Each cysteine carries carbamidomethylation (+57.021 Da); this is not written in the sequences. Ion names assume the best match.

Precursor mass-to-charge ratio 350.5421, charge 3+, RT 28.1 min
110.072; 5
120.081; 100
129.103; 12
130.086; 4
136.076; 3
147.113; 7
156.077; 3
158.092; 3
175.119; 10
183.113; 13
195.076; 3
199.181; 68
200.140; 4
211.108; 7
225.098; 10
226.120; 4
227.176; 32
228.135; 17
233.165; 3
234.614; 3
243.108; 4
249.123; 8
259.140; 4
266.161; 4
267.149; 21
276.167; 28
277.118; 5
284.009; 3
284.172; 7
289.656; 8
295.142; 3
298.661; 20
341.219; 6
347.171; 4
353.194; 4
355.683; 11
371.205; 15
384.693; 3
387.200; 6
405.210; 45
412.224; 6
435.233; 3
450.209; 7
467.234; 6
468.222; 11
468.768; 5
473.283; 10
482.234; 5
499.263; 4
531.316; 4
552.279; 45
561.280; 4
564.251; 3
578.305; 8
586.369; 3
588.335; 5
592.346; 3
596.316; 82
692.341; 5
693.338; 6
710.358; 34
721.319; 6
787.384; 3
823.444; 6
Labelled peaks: {"110.072": "imm H", "129.103": "y1-H2O", "130.086": "y1-NH3", "147.113": "y1", "199.181": "a2", "200.140": "int(LN-CO)", "225.098": "int(SH)", "226.120": "int(PQ)", "227.176": "b2", "228.135": "int(LN)", "266.161": "y2-H2O", "284.172": "y2", "289.656": "y5-H2O^2", "298.661": "y5^2", "341.219": "int(LLN)", "347.171": "y6-NH3^2", "353.194": "y3-H2O", "355.683": "y6^2", "371.205": "y3", "412.224": "y7^2", "450.209": "int(PQSH)", "468.768": "y8^2", "482.234": "y4-NH3", "499.263": "y4", "578.305": "y5-H2O", "596.316": "y5", "693.338": "y6-NH3", "710.358": "y6", "823.444": "y7"}
Assignment: ILLNPQSHK
Estimated confidence: very strong
Molecular formula: C47H80N14O13 | Monoisotopic mass: 1048.6029 Da | Protein: Ceramide kinase-like protein (CERKL, Q49MI3) | Species: Homo sapiens | Observed mass: 1048.604 Da | Order not shown by the fragments: none

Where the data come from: This one is from Homo sapiens. The digesting enzyme was trypsin. Fragmented by HCD.